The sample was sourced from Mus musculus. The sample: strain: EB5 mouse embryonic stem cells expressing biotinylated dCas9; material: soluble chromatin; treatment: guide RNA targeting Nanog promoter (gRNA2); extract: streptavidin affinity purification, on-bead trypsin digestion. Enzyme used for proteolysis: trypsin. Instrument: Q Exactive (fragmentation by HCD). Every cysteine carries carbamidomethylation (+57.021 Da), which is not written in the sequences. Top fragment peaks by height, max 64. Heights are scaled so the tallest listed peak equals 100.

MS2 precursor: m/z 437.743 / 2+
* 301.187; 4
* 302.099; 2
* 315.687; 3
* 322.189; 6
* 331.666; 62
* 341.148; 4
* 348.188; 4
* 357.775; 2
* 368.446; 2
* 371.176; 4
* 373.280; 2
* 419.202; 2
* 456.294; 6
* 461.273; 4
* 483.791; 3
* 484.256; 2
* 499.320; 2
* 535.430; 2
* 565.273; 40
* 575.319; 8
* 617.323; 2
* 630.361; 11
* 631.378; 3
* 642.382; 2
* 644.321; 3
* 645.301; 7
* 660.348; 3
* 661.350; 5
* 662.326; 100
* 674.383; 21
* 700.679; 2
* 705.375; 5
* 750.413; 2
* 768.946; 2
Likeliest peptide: LVPENFR, favoured, 80% or other, outside chance, 20%
Neutral mass: 873.471 Da
Fragment annotation: 322.189: y2 +FR, 565.273: y4 +EN, 662.326: y5 +P, 331.666: y5++, 419.202: y3-NH3, 644.321: y5-H2O, 645.301: y5-NH3, 341.148: internal PEN